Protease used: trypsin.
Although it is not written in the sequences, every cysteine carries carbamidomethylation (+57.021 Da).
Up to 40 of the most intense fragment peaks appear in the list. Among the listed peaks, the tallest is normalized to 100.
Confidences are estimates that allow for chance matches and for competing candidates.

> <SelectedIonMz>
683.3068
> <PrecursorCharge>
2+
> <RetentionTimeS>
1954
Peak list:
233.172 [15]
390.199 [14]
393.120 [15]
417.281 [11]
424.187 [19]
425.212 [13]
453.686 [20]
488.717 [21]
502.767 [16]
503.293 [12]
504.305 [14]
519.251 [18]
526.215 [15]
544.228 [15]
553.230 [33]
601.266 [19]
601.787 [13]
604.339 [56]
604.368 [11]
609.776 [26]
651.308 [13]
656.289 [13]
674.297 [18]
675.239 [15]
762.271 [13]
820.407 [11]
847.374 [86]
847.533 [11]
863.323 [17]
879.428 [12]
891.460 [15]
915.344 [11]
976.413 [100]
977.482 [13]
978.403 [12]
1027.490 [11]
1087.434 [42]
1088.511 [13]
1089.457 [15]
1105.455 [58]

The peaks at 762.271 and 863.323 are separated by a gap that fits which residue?
That is a gap of 101.052, so it matches threonine (T) (residue mass 101.048).

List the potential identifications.
FLEEY[Phospho]TSQLR
Match confidence: confident, 99%

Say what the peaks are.
y_4 (503.293) | y_5 (604.339) | y_6 (847.374) | y_6++ (424.187) | y_7 (976.413) | y_7++ (488.717) | y_8 (1105.455) | y_8++ (553.230) | y_9++ (609.776) | b_3 (390.199) | b_4 (519.251) | b_5 (762.271) | b_6 (863.323) | y_8-H2O (1087.434) | y_8-H2O++ (544.228) | y_9-NH3++ (601.266) | parent-H2O++ (674.297)

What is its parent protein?
WASH complex subunit 4 (WASHC4, Q2M389), residues 34 to 43.